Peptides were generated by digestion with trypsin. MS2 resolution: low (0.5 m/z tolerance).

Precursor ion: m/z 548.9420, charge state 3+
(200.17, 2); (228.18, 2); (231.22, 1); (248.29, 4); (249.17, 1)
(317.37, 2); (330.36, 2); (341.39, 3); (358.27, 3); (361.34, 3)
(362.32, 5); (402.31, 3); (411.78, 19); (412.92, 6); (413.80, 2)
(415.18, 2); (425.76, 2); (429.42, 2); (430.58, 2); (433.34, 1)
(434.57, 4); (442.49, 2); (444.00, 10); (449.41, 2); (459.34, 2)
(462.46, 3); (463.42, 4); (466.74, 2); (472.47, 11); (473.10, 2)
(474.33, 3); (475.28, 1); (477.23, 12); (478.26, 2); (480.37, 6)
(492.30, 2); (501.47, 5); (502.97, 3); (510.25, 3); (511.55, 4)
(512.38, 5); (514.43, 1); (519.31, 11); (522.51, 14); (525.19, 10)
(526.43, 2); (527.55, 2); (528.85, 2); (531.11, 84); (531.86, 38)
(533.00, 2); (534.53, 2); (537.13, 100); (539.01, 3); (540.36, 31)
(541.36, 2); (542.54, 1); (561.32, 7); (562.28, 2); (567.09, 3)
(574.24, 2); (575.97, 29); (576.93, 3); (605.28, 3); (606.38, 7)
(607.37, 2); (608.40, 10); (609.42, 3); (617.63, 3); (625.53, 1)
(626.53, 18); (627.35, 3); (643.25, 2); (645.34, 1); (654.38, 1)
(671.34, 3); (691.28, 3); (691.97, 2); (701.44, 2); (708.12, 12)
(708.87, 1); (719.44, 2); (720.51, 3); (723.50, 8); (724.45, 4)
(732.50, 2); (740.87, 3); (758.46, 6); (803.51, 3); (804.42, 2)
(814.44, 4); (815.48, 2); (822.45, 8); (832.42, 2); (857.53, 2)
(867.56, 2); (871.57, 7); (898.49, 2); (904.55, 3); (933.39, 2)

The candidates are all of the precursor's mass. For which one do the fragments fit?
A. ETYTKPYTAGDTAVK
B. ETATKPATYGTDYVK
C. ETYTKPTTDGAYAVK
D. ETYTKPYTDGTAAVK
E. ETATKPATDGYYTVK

Answer: C

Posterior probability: 99%
Annotation: 480.37 is y4; 608.40 is y6; 723.50 is y7; 362.32 is y7²⁺; 575.97 is y11²⁺; 626.53 is y12²⁺; 708.12 is y13²⁺; 472.47 is y13³⁺; 758.46 is y14²⁺; 720.51 is b6; 519.31 is b9²⁺; 477.23 is b4-H2O; 478.26 is b4-H2O 13C; 609.42 is y6 13C; 724.45 is y7 13C